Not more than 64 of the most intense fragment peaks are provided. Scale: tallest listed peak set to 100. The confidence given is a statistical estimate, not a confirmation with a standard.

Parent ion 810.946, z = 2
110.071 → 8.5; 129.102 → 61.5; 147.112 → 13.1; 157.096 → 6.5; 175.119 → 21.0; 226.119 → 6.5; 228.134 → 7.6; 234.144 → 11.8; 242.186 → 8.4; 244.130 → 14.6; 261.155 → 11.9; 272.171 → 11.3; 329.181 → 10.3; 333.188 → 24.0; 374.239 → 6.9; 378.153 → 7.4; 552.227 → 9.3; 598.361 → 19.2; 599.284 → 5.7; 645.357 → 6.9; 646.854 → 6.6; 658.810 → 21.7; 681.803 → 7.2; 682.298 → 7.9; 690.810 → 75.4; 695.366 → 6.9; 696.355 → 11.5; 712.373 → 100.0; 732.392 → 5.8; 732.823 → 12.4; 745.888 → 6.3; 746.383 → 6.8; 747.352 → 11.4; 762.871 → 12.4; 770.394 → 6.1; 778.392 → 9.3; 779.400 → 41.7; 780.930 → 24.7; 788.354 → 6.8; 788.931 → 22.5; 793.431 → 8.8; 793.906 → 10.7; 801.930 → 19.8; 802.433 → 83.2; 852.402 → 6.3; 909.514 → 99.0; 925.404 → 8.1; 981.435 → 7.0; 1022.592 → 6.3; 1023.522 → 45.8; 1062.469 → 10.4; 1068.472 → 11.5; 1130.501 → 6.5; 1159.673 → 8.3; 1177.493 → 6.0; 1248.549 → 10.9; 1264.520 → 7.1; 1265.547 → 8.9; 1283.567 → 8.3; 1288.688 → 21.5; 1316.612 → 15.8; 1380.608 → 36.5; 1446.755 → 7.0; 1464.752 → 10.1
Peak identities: 175.12 = y1, 333.19 = y3, 599.28 = y5, 712.37 = y6, 1023.52 = y9, 646.85 = y11++, 228.13 = b2, 329.18 = b3, 598.36 = b5, 909.51 = b8, 1022.59 = b9, 1159.67 = b10, 1288.69 = b11, 695.37 = b12++, 1446.76 = b13, 745.89 = y13-NH3++, 801.93 = precursor-H2O++, 802.43 = precursor-NH3++, 110.07 = imm H
Assignment: INTLRPVDLHETGR - 99%
Backbone bonds with an ion: 9 of 13 | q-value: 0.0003 | Protein match: NXPE family member 4 (Nxpe4, Q5XI89) | Taxon: Rattus norvegicus

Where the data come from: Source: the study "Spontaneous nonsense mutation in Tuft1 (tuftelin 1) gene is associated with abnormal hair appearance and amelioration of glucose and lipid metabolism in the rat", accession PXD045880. Sampled organism(s): Rattus norvegicus. Experimental condition: strain: BXH6 recombinant inbred; material: liver; genotype: Tuft1 nonsense mutant. Digestion: trypsin. MS2 spectra: HCD, acquired on Orbitrap Exploris 480.